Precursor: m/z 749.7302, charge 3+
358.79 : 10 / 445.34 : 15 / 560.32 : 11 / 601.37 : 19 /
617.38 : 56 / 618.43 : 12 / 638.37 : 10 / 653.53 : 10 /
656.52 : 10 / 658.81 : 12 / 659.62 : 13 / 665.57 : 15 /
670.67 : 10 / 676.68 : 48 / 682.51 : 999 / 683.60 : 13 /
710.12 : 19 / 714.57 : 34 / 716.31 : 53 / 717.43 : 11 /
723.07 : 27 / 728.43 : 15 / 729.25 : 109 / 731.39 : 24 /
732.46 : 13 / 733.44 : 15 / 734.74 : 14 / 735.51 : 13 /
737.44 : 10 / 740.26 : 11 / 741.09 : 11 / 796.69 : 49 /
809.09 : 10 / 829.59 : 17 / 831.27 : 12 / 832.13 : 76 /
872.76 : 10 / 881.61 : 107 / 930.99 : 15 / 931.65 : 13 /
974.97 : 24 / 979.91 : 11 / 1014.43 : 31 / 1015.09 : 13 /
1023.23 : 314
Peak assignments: 617.38 y6 | 723.07 y13(2+) | 796.69 y14(2+) +F | 832.13 y15(2+) +A | 881.61 y16(2+) +V | 974.97 y18(2+) +SV | 1023.23 y19(2+) +P | 682.51 y19(3+) | 618.43 y6+i
Best candidate: TTPSVVAFKN[Deamidated]NEEIVGDAAKR
Chance of being right: 75%
Other possibilities: TTPSVVAFKNN[Deamidated]EEIVGDAAKR (confidence 20%)
Protein match: Chaperone protein DnaK (dnaK, Q4AAR4)
Residues: 37-57
Protein's organism: Mesomycoplasma hyopneumoniae
Measured neutral mass: 2246.169 Da

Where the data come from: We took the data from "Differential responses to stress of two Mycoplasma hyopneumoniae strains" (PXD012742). The study's record names Mesomycoplasma hyopneumoniae J and Mesomycoplasma hyopneumoniae 7448. Sample conditions: strain: 7448; treatment: control (no stress). Protease: trypsin. Setup: LTQ Orbitrap Elite, CID. Fragment tolerance: 0.5 m/z.